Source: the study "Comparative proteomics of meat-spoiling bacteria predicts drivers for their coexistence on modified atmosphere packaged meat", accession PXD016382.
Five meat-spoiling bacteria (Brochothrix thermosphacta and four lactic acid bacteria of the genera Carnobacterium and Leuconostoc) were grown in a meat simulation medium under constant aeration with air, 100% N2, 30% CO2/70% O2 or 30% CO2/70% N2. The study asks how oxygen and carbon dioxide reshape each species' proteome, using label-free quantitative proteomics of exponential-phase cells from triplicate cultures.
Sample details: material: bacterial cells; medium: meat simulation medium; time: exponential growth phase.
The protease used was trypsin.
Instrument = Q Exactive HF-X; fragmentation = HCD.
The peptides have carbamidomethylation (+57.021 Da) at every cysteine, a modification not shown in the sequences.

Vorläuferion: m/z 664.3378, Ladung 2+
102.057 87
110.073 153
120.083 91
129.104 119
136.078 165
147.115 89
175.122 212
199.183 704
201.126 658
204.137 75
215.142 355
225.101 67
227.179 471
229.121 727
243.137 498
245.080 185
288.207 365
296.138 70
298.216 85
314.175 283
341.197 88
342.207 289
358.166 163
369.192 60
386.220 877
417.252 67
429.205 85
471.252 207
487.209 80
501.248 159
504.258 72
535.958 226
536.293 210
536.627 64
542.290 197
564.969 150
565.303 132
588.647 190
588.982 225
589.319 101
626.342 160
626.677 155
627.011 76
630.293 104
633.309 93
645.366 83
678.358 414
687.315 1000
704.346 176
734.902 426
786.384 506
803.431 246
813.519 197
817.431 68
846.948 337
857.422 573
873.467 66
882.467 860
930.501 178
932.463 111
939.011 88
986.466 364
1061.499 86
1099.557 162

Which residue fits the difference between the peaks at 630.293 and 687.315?
Peak-to-peak difference 57.022; matches glycine (G), residue mass 57.021.

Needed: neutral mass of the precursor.
From (m/z − 1.00728) × 2 we get 1326.661 Da.

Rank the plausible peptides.
DILEAVGEDPNR
Est. probability: 99%

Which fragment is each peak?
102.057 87 Imm-E
110.073 153 none
120.083 91 none
129.104 119 none
136.078 165 none
147.115 89 none
175.122 212 y1
199.183 704 none
201.126 658 a2
204.137 75 none
215.142 355 none
225.101 67 none
227.179 471 none
229.121 727 b2
243.137 498 none
245.080 185 none
288.207 365 none
296.138 70 none
298.216 85 none
314.175 283 int LEA
341.197 88 none
342.207 289 b3
358.166 163 none
369.192 60 y3-NH3
386.220 877 y3
417.252 67 none
429.205 85 none
471.252 207 b4
487.209 80 none
501.248 159 y4
504.258 72 none
535.958 226 none
536.293 210 none
536.627 64 none
542.290 197 b5
564.969 150 none
565.303 132 none
588.647 190 none
588.982 225 none
589.319 101 none
626.342 160 none
626.677 155 none
627.011 76 none
630.293 104 y5
633.309 93 none
645.366 83 none
678.358 414 none
687.315 1000 y6
704.346 176 none
734.902 426 none
786.384 506 y7
803.431 246 none
813.519 197 none
817.431 68 none
846.948 337 none
857.422 573 y8
873.467 66 none
882.467 860 none
930.501 178 none
932.463 111 none
939.011 88 none
986.466 364 y9
1061.499 86 none
1099.557 162 y10

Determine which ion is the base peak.
The peak at m/z 687.315 belongs to y6, i.e. the last 6 residues (GEDPNR), charge 1+.

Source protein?
GTP cyclohydrolase 1 (folE, A0A1D2KB87, Brochothrix thermosphacta), residues 14 to 25.

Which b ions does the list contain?
b2, b3, b4 and b5.

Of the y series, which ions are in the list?
y1, y3, y4, y5, y6, y7, y8, y9 and y10.